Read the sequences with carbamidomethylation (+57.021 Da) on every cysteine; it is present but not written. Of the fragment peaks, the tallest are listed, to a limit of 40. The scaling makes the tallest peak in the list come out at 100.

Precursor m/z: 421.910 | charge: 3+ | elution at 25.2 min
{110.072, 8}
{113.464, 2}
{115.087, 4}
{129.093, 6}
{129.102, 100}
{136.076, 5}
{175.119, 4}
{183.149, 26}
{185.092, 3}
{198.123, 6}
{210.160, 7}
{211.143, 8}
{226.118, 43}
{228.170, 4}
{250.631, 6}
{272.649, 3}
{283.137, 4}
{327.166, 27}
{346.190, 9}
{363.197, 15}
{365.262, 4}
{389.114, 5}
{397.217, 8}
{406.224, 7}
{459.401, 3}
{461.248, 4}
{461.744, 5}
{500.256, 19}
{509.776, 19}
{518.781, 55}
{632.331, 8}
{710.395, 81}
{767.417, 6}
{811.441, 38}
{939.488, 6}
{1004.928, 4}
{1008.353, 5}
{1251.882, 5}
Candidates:
1. KVPQTPLHTSR | 99%
Mods: none; Formula: C55H94N18O16; Share of listed intensity explained: 66%; Backbone bonds with an ion: 7 of 10; From protein: MAP kinase-activated protein kinase 2 (MAPKAPK2, P49137); Taxon: Homo sapiens; Observed mass: 1262.708 Da; Residues the ladder does not order: K1-V2, P6-L7, T9-S10
Annotated peaks: H immonium 110.07, y1 175.12, internal PQ-CO 198.12, b2-H2O 210.16, b2-NH3 211.14, internal PQ 226.12, b2 228.17, y4++ 250.63, internal PQT 327.17, y9+++ 346.19, y3 363.20, y7-H2O++ 397.22, y7++ 406.22, y8-H2O++ 461.25, y8-NH3++ 461.74, y4 500.26, y9-H2O++ 509.78, y9++ 518.78, y6 710.40, y7 811.44, y8 939.49

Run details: The analysed material came from Homo sapiens. The fragments were produced by HCD.